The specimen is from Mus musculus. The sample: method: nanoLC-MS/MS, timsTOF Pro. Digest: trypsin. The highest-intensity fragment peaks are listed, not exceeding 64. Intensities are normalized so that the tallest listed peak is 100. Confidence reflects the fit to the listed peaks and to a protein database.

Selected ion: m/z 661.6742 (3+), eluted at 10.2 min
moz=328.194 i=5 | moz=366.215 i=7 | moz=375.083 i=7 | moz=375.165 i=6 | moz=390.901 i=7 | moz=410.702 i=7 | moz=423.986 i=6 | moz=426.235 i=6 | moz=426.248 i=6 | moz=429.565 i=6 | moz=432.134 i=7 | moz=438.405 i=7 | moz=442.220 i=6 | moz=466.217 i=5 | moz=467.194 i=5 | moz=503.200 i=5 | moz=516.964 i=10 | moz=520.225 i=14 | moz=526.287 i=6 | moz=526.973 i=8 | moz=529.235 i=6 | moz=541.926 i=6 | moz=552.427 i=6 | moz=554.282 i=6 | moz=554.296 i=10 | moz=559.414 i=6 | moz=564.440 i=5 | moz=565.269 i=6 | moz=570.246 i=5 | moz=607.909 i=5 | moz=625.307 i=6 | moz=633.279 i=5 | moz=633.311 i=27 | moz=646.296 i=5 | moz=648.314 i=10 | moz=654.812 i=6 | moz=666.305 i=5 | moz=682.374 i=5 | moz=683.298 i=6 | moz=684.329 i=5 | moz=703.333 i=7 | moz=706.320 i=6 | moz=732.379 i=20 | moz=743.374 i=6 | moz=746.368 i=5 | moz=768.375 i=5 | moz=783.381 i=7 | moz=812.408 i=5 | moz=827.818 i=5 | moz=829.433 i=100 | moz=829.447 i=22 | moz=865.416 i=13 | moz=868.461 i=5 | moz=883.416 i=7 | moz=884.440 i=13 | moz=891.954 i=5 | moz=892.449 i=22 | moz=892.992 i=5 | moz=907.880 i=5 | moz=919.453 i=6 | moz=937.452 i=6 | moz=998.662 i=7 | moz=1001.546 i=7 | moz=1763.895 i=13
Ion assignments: 520.225 -> y4, 633.311 -> y5, 732.379 -> y6, 829.433 -> y7, 891.954 -> y16^2, 868.461 -> b8, 503.200 -> y4-17, 812.408 -> y7-17, 442.220 -> y8-17^2, 426.235 -> internal LPSQ, 554.282 -> internal PVIDE, 554.296 -> internal PSQLQ
Best hit: SLPSQLQNNTAPVIDEEK
Estimated probability: 0.90
Not ruled out: none
Chemical formula: C84H139N23O32
Explained intensity: 36%
Cleavages seen: 6 of 17
Source protein: Cylicin-2 (Cylc2, A0A571BEE2)
Protein positions: 49-66
Organism: Mus musculus
Observed mass: 1982.001 Da